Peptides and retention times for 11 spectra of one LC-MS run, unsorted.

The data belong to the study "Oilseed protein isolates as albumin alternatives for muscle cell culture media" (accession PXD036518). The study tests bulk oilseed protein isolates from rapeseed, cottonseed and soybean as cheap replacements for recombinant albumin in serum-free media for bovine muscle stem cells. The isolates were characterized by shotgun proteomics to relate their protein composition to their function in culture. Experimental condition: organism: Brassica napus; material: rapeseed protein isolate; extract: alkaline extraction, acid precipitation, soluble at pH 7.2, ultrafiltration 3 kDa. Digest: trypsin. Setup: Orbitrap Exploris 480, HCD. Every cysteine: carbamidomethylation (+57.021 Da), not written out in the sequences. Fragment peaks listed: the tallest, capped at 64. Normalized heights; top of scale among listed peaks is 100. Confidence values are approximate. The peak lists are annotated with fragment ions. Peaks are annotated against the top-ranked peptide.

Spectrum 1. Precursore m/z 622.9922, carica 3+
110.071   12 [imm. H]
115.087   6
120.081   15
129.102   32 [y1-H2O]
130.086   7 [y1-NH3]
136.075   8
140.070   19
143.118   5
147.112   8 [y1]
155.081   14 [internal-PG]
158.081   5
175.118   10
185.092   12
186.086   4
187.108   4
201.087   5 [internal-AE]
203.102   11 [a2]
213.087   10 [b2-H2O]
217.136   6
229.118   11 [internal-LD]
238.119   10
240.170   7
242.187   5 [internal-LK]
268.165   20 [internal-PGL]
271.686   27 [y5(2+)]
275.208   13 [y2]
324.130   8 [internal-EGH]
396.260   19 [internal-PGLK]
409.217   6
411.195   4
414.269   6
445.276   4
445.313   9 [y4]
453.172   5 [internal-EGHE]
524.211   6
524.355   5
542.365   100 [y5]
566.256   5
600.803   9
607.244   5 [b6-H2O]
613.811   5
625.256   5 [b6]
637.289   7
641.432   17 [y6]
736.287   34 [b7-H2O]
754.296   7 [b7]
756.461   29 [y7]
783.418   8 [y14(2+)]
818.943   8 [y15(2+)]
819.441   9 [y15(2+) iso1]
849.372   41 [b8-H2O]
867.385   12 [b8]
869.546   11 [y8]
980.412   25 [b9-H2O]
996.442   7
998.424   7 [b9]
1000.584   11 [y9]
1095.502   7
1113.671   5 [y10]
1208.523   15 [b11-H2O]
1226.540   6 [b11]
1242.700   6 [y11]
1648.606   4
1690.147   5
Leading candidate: ETAEGHEIMLDVPGLKK (0.99)
RT (min): 43.7

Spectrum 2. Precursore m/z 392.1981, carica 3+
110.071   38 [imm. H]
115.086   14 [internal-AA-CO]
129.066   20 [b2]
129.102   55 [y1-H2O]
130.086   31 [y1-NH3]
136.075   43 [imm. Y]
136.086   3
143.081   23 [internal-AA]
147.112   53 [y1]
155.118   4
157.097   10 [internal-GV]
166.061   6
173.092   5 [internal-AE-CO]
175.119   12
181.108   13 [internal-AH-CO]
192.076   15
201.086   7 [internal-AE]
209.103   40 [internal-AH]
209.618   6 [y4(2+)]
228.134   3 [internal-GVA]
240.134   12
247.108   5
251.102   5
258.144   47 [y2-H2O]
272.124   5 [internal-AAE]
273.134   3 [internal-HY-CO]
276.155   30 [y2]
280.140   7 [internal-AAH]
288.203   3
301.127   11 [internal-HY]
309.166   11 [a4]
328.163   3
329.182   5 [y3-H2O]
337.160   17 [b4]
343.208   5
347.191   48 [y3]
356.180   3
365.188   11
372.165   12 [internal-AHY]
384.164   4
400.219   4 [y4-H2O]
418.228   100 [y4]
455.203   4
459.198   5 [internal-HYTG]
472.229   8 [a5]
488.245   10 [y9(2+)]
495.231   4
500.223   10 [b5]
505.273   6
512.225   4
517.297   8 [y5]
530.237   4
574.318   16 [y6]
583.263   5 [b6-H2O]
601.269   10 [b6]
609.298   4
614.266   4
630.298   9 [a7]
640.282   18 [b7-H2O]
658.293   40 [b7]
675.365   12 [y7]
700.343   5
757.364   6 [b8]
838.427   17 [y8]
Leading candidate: GAAHYTGVAAEK (0.99)
RT (min): 30.1

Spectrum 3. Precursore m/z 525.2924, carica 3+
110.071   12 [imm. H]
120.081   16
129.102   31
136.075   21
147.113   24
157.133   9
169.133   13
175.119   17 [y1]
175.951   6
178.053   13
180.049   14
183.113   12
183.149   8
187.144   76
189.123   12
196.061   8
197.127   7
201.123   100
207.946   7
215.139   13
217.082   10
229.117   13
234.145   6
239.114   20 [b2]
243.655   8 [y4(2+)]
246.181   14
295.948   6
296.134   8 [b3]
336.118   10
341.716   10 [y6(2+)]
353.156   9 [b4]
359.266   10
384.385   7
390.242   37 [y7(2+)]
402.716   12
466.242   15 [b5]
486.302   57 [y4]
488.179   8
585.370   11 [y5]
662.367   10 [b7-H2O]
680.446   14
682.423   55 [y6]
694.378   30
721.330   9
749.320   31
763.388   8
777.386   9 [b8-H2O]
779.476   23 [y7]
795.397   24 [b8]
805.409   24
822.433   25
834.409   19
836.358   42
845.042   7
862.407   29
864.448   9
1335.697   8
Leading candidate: THGGLLTDPPVPITR (0.99)
RT (min): 45.6

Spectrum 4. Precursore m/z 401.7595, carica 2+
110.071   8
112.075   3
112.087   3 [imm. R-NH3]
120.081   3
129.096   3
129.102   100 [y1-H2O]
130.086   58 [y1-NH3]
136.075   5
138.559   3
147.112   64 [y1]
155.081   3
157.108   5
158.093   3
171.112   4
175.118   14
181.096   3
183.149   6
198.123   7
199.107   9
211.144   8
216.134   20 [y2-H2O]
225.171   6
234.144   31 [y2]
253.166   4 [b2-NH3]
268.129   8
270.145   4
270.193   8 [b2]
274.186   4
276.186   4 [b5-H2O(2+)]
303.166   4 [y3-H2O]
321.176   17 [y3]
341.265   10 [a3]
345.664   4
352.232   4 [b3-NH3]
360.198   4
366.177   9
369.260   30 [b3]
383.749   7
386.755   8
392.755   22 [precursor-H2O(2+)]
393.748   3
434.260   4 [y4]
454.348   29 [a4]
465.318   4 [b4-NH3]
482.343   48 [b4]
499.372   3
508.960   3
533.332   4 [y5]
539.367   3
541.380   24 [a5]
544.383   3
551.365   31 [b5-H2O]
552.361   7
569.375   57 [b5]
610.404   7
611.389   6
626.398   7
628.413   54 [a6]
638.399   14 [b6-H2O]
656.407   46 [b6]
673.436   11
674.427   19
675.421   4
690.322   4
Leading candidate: RLVLSSK (0.99)
RT (min): 30.3

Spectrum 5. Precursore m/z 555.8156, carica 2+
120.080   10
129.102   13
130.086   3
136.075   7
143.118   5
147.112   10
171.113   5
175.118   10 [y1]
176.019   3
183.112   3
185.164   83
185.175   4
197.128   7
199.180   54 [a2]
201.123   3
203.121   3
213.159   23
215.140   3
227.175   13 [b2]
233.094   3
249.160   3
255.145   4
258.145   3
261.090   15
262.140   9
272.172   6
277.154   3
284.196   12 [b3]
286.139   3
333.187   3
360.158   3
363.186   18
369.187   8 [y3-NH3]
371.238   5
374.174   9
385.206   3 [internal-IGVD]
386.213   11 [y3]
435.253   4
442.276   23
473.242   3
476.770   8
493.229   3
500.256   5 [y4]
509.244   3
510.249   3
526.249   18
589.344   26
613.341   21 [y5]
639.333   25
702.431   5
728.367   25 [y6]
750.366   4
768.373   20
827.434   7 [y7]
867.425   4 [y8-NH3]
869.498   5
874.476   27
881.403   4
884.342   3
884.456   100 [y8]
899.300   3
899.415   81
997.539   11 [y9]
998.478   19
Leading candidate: IIGVDLNPNR (0.95)
Looks chimeric with: IVMELYTDK (2+, m/z 556.29): y1 147.112, b2 213.159, y2 262.140, y3 363.186, b4 473.242, y4 526.249, y5 639.333, y6 768.373, y7 899.415, y8 998.478
RT (min): 45.9

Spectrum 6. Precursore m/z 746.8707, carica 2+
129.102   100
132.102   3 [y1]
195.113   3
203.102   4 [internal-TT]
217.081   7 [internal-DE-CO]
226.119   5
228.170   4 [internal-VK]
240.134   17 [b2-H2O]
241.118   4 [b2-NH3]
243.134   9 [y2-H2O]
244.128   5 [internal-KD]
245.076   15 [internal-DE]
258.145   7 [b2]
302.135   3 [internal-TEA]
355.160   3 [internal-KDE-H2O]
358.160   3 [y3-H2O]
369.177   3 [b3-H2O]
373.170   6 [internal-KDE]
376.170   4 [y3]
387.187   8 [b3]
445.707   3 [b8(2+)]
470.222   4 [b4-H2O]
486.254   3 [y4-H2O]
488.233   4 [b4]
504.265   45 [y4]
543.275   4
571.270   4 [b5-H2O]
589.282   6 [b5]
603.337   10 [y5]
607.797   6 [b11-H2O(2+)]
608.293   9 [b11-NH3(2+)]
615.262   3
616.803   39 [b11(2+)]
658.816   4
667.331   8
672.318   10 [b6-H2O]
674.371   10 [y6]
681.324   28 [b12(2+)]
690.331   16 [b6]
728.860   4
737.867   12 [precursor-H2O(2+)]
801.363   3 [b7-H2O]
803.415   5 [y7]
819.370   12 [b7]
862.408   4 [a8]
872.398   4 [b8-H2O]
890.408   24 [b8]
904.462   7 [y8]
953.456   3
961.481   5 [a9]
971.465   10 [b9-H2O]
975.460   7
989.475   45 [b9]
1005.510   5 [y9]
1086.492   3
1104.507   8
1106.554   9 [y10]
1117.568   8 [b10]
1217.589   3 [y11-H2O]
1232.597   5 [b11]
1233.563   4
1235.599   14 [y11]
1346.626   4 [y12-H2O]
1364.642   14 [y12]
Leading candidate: KEETTTEAVKDEL (0.99)
RT (min): 35.3

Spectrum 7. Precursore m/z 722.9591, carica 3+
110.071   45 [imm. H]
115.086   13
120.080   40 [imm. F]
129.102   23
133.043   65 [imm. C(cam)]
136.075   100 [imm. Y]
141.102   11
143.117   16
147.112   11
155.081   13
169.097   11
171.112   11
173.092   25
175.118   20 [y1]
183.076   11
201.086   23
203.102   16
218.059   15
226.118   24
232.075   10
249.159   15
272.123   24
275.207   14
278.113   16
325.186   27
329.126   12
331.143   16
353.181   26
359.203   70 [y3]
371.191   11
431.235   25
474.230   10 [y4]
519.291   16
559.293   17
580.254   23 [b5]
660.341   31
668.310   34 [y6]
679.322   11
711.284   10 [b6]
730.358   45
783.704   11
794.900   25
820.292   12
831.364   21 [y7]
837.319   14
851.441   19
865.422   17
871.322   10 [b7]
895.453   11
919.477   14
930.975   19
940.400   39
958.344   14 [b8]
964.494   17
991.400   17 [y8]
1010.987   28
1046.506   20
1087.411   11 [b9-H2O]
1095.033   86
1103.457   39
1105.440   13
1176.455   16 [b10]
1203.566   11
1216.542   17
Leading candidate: (pyro)-QMSLHMCSFACYGHDPSR (0.99)
RT (min): 48.0

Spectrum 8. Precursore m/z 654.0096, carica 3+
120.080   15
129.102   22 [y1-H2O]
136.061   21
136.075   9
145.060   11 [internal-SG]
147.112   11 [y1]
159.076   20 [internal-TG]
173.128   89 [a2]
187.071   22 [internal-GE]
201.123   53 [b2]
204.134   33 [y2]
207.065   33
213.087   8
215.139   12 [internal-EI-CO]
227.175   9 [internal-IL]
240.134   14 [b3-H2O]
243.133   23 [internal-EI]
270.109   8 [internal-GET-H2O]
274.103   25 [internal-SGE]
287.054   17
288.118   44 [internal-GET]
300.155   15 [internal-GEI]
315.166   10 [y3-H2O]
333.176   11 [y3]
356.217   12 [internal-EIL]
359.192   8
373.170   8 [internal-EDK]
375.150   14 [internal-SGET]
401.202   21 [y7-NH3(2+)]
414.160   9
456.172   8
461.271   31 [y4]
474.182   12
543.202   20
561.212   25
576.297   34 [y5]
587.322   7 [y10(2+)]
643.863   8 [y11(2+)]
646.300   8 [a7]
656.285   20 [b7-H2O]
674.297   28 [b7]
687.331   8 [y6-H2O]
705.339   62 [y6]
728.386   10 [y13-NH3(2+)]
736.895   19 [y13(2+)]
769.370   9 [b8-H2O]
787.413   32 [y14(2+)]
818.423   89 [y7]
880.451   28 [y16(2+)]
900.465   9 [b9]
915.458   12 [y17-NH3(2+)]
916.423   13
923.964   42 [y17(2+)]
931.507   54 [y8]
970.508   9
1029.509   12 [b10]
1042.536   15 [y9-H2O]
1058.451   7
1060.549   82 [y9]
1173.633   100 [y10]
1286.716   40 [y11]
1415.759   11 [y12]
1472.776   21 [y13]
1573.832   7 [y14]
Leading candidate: ISGETGEILEILEDKEGK (0.99)
RT (min): 55.1

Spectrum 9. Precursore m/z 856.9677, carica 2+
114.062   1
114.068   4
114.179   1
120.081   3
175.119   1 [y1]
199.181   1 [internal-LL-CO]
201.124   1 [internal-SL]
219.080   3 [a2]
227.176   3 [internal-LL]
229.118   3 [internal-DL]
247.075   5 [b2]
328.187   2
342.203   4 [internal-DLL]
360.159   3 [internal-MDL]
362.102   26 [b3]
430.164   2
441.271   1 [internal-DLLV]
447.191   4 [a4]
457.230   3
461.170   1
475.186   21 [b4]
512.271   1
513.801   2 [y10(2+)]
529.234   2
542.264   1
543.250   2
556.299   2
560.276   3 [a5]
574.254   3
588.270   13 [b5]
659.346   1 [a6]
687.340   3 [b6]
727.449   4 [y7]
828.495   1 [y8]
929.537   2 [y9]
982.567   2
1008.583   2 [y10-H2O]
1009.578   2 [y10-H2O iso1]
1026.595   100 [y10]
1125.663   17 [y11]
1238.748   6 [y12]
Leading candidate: DMDLLVPTTPLASLAR (0.99)
RT (min): 67.6

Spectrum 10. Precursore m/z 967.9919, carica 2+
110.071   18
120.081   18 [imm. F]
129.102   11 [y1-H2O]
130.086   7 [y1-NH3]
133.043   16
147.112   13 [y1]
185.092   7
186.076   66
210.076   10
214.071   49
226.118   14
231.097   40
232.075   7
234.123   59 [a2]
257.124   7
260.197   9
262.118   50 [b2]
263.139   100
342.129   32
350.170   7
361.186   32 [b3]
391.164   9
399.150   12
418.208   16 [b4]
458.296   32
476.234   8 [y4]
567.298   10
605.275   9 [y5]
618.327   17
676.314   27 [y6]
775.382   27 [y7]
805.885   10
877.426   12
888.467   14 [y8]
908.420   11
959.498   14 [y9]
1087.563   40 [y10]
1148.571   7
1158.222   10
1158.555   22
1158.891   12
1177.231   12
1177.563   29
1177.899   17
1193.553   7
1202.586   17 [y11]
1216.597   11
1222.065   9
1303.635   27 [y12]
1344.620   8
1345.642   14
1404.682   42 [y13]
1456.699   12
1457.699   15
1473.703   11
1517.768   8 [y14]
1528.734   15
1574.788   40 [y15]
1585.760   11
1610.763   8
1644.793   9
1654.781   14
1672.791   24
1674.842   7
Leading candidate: NFVGLTTDQAIVAEEEAK (0.99)
RT (min): 52.5

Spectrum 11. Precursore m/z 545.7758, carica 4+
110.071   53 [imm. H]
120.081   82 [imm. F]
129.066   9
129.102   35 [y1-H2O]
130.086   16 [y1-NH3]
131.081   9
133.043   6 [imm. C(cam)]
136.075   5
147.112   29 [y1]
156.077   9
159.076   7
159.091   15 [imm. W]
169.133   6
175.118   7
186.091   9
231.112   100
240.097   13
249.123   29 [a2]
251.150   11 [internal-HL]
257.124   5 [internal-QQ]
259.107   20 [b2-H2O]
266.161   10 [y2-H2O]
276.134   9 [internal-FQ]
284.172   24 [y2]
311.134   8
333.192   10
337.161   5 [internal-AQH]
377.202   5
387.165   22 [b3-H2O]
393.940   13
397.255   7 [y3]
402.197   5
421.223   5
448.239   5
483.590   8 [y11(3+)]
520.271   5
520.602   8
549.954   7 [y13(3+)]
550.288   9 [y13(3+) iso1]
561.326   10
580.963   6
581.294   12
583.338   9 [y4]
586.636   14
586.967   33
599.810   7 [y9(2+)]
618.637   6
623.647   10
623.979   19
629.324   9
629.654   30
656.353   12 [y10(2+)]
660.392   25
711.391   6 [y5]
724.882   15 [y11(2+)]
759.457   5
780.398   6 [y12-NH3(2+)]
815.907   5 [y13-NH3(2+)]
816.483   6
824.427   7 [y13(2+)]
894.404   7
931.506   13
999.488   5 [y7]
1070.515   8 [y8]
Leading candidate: EFQQAQHLKACQQWLHK (0.99)
RT (min): 35.4